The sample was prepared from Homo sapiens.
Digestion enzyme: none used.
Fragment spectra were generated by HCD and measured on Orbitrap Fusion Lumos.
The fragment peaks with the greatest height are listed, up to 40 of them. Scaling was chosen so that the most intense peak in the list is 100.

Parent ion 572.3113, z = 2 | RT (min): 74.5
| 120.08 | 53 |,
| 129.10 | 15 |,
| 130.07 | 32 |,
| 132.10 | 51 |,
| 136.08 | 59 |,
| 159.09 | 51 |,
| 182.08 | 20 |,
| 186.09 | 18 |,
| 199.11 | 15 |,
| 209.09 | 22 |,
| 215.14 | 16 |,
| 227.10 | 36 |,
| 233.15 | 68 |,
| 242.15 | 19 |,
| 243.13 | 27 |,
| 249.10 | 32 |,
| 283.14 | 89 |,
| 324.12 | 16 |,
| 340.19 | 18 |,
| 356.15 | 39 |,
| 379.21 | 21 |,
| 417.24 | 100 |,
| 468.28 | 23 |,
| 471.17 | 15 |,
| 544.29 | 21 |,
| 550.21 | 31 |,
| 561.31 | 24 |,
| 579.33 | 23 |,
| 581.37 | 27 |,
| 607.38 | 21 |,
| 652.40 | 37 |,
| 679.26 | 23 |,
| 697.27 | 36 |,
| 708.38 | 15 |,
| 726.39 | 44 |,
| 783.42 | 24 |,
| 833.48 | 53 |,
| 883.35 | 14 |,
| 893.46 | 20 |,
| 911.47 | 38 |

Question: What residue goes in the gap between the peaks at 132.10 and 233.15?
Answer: Taking the difference yields 101.05, in agreement with threonine (T), residue mass 101.05.

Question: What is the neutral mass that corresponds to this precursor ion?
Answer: 1142.608 Da. Working: subtract the proton mass 1.00728 from the m/z, then multiply by 2.

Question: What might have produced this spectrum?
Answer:
1) QHISLFGQTL	near certain

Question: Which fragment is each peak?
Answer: 120.08: immonium F | 132.10: y1 | 215.14: y2-H2O | 233.15: y2 | 249.10: b2-NH3 | 379.21: b3 | 561.31: b5-H2O | 579.33: b5 | 708.38: b6-H2O | 726.39: b6 | 783.42: b7 | 893.46: b8-H2O | 911.47: b8